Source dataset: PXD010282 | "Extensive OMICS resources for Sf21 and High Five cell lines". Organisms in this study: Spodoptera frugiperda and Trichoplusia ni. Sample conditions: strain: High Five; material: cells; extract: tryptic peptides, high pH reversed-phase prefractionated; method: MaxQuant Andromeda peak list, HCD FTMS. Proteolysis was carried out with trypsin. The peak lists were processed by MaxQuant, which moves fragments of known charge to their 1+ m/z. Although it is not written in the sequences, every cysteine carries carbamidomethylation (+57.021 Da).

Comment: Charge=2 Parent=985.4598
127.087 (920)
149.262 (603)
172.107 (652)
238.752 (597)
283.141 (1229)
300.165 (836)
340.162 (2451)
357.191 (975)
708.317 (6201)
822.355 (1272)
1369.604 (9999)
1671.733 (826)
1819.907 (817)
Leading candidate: [Carbamyl]-KQGMLPMTFANPADYDK
Probability: 0.40
Alternative assignments: nothing close
Observed mass: 1968.905 Da
Ions assigned:
127.087 (920) = ?
149.262 (603) = ?
172.107 (652) = b1+
238.752 (597) = ?
283.141 (1229) = b2-NH3+
300.165 (836) = b2+
340.162 (2451) = b3-NH3+
357.191 (975) = ?
708.317 (6201) = y6+
822.355 (1272) = y7+
1369.604 (9999) = y12+
1671.733 (826) = ?
1819.907 (817) = ?